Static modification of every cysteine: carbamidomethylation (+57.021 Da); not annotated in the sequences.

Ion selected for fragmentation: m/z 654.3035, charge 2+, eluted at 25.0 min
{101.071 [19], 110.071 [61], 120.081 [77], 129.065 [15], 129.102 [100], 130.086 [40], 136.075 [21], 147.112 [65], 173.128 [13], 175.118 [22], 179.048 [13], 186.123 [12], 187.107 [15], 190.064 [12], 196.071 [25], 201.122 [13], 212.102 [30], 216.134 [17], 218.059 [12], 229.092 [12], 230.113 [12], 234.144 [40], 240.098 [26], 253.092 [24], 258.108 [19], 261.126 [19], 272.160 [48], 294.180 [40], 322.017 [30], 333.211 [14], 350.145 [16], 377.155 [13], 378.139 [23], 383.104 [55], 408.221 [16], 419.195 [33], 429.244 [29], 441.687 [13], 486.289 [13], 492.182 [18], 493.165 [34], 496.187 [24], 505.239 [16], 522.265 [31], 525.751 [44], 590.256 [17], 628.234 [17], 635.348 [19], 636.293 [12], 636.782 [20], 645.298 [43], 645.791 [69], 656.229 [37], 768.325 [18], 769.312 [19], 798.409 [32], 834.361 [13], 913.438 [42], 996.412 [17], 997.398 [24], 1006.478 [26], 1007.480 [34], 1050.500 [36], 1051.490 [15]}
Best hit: QEHDYINNFK (0.99)
Modified residues: none
Elemental formula: C58H82N16O19
Precursor error: -1.4 ppm
Explained intensity: 62%
Cleavages seen: 8 of 9
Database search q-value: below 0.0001
Source protein: Microtubule-associated protein RP/EB family member 1-like (LOC116288783, A0A6P8H7L8)
Residues: 67-76
Residues the ladder does not order: Q1-E2
Ions assigned:
- y1, 147.112
- y2, 294.180
- y3, 408.221
- y4, 522.265
- y5, 635.348
- y6, 798.409
- y7, 913.438
- y8, 1050.500
- y8^2, 525.751
- b2, 258.108
- y1-H2O, 129.102
- y1-NH3, 130.086
- y4-NH3, 505.239
- b2-H2O, 240.098
- b3-H2O, 377.155
- b3-NH3, 378.139
- b4-H2O, 492.182
- b4-NH3, 493.165
- b5-NH3, 656.229
- b6-H2O, 768.325
- b6-NH3, 769.312
- b7-H2O^2, 441.687
- b8-H2O, 996.412
- b8-NH3, 997.398
- a1, 101.071
- a2, 230.113
- prec-H2O^2, 645.298
- prec-NH3^2, 645.791
- int(NN), 229.092
- int(HD), 253.092
- Imm-H, 110.071
- Imm-F, 120.081
- Imm-Y, 136.075

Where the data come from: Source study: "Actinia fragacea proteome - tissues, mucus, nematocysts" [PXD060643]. Source organism: Actinia fragacea. Proteolysis was carried out with trypsin. Instrument: Q Exactive HF.